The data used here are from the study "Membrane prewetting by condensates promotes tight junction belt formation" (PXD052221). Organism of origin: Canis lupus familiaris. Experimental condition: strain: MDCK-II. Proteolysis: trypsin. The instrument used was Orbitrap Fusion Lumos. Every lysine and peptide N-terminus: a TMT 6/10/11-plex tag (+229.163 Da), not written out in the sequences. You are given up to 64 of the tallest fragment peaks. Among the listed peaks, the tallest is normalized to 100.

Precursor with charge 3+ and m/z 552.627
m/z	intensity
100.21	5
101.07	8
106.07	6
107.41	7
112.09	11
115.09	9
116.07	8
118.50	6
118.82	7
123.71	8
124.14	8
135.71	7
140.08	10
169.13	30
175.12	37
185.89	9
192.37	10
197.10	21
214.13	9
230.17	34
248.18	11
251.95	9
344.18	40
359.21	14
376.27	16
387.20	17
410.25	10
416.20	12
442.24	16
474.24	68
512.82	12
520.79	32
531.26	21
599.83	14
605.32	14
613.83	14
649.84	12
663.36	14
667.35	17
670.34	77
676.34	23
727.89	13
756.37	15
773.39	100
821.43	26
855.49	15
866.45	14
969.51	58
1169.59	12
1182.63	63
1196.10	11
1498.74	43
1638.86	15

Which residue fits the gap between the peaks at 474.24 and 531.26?
A difference of 57.02 is observed; it matches glycine (G), residue mass 57.02.

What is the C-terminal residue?
Arginine (R)

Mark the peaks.
101.07 -> immonium Q; 112.09 -> immonium R-17; 175.12 -> y(1); 214.13 -> int(GR); 230.17 -> cleaved tag; 344.18 -> b(4)^2; 359.21 -> b(1); 387.20 -> y(7)^2; 410.25 -> int(GRPV); 442.24 -> b(6)^2; 474.24 -> b(2); 531.26 -> b(3); 670.34 -> b(4)-17; 676.34 -> y(6); 756.37 -> y(7)-17; 773.39 -> y(7); 866.45 -> b(6)-17; 969.51 -> y(9); 1182.63 -> y(11)

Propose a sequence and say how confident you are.
EDGRPVPGSTQQR, firm